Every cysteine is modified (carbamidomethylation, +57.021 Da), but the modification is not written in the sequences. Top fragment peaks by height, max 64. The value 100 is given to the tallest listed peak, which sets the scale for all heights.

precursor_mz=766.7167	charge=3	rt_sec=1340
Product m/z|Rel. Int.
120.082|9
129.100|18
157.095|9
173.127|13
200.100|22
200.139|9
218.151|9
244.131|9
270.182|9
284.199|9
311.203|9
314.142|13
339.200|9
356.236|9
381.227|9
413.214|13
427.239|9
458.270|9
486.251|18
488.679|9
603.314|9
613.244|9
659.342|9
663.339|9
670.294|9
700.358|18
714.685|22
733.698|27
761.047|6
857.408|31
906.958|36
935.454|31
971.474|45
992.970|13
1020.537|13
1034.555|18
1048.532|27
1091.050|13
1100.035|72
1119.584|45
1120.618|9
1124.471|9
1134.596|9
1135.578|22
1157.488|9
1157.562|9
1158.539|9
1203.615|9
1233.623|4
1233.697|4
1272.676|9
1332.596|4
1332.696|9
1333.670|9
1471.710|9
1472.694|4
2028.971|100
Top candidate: VGLSEVDLRGDHDELRYPVE
Confidence: fairly high
Lower-ranked matches: none close
Mods: none
Chemical formula: C99H156N28O35
Monoisotopic mass: 2297.1288 Da
Error: -0.2 ppm
Explained intensity: 49%
Cleavages seen: 9 of 19
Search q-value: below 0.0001
Neutral mass: 2297.128 Da
Residues the ladder does not order: L8-D11, H12-L15, R16-E20
What each peak is:
| m/z | ion |
|---|---|
| 129.10 | a2 |
| 157.10 | b2 |
| 270.18 | b3 |
| 339.20 | b4-H2O |
| 486.25 | b5 |
| 663.34 | y5 |
| 700.36 | b7 |
| 714.69 | y18(3+) |
| 733.70 | y19(3+) |
| 761.05 | precursor-NH3(3+) |
| 857.41 | y14(2+) |
| 906.96 | y15(2+) |
| 971.47 | y16(2+) |
| 1091.05 | y19-H2O(2+) |
| 1100.04 | y19(2+) |
| 1157.56 | y9 |
| 2028.97 | y17 |

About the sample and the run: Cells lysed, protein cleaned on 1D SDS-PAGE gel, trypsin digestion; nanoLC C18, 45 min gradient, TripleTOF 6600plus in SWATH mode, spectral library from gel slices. Sample details: organism: Schwanniomyces etchellsii; strain: CECT 11406; material: yeast cells. The digestion used trypsin. The measurements were made on TripleTOF 6600+.